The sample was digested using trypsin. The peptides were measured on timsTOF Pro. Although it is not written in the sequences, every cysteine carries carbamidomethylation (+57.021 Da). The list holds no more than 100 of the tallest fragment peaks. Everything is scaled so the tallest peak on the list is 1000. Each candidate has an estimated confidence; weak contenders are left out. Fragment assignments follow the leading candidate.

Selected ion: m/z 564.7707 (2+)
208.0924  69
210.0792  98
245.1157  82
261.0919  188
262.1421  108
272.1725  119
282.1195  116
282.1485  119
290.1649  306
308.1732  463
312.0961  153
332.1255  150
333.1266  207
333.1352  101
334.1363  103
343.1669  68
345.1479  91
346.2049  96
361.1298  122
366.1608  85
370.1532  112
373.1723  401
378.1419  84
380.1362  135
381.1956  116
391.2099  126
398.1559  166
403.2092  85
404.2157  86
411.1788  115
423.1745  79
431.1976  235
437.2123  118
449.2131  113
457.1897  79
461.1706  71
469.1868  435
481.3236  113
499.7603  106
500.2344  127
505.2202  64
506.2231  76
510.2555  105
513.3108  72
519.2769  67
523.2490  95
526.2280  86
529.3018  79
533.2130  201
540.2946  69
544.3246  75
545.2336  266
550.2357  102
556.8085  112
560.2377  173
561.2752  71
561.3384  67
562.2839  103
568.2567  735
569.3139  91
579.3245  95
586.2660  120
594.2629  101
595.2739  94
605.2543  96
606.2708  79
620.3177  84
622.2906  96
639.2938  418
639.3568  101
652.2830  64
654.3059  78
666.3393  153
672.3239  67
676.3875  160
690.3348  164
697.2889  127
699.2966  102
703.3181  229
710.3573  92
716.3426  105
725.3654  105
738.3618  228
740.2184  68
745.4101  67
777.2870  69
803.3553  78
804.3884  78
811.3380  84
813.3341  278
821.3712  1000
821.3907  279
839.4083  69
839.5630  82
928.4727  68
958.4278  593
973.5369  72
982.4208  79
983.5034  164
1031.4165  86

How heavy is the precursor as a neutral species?
By the relation M = (m/z − 1.00728) × 2, M is 1127.527 Da.

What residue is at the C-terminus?
Lysine, written K.

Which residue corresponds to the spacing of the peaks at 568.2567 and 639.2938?
The interval measures 71.0371 and matches alanine (A), residue mass 71.0371.

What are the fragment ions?
245.1157 y2-17; 262.1421 y2; 290.1649 b3-18; 308.1732 b3; 332.1255 int MEA; 373.1723 y3-18; 431.1976 int MEAV; 469.1868 int HMEA; 568.2567 b5; 639.2938 b6; 672.3239 y6-18; 690.3348 y6; 738.3618 b7; 803.3553 y7-18; 821.3712 y7; 958.4278 y8; 982.4208 b9

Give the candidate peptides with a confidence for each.
GLHMEAVEDK
How sure: 99%

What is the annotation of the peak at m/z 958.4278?
That peak, m/z 958.4278, is y8: the last 8 residues (HMEAVEDK), charge 1+.

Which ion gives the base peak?
At m/z 821.3712: y7, corresponding to the last 7 residues (MEAVEDK), charge 1+.

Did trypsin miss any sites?
None were missed.

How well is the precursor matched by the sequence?
The calculated value is m/z 564.7713, and the resulting error is -1.1 ppm.